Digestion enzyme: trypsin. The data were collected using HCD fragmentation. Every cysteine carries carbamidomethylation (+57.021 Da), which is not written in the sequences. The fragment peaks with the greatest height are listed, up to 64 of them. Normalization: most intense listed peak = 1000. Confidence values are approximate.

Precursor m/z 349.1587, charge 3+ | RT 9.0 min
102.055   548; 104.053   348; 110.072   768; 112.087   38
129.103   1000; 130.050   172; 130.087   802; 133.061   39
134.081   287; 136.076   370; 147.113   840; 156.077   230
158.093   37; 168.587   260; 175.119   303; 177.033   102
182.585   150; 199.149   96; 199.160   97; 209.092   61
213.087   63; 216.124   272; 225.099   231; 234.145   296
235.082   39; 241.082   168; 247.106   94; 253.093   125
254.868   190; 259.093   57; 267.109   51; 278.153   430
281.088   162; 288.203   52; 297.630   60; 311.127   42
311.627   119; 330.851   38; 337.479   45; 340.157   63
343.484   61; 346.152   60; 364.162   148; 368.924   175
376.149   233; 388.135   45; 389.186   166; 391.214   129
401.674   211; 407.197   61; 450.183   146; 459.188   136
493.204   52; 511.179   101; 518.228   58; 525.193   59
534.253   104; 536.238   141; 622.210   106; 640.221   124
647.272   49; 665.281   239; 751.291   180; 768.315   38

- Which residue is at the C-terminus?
  It is lysine (K).

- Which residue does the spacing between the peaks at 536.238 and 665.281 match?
  Peak-to-peak difference 129.043; matches glutamate (E), residue mass 129.043.

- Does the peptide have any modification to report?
  Yes. What should be reported: deamidation on N2.

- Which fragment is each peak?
  147.113: y1, 278.153: y2, 407.197: y3, 536.238: y4, 665.281: y5, 401.674: y6(2+), 459.188: y7(2+), 768.315: b6, 450.183: b7(2+), 129.103: y1-18, 130.087: y1-17, 389.186: y3-18, 518.228: y4-18, 647.272: y5-18, 364.162: b3-17, 182.585: b3-17(2+), 493.204: b4-17, 247.106: b4-17(2+), 311.627: b5-17(2+), 751.291: b6-17, 376.149: b6-17(2+), 343.484: precursor-17(3+), 225.099: N[Deamidated]H-28 internal, 241.082: EE-18 internal, 253.093: N[Deamidated]H internal, 259.093: EE internal, 267.109: HE internal, 388.135: EEE internal, 511.179: N[Deamidated]HEE internal, 525.193: HEEE internal, 102.055: immonium E, 104.053: immonium M, 110.072: immonium H

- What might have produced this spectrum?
  KN[Deamidated]HEEEMK, 99%

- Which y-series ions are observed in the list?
  y1, y2, y3, y4, y5, y6 and y7.

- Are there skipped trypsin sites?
  Missed sites: 1, after K1.

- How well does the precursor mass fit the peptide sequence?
  Compared with the calculated m/z (349.1588), the error amounts to -0.3 ppm.